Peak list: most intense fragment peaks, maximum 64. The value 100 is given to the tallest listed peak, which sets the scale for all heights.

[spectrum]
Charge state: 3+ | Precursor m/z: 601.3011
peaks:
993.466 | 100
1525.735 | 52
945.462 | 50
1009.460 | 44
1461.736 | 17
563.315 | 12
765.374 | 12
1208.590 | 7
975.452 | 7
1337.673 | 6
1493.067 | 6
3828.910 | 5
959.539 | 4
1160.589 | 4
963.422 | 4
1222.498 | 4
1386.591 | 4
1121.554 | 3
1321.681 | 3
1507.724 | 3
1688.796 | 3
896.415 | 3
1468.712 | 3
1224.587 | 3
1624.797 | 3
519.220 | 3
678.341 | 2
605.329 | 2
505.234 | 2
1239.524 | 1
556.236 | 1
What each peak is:
563.32	y_5
678.34	y_6
765.37	y_7
896.42	y_8
975.45	y_9-H2O
993.47	y_9
1121.55	y_10
1208.59	y_11
1321.68	y_12
1461.74	y_14-CH4SO
1468.71	y_13
1507.72	y_14-H2O
1525.74	y_14
1624.80	y_15-CH4SO
1688.80	y_15
Leading candidate: LYGM[+15.9949]ISKPMSDTSTVR
Match probability: 95%
Also possible: none in contention
Mods: oxidation on M4 | Chemical formula: C76H128N20O26S2 | Theoretical neutral mass: 1800.8750 Da | Bond coverage: 11 of 15 | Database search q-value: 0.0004 | Protein match: Peroxiredoxin (cotE, Q18BV5) | Location: 111-126 | Taxon: Clostridioides difficile | Measured neutral mass: 1800.881 Da

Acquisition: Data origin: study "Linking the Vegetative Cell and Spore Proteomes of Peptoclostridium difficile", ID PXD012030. Sample: Clostridioides difficile 630. Peptides were generated by digestion with trypsin.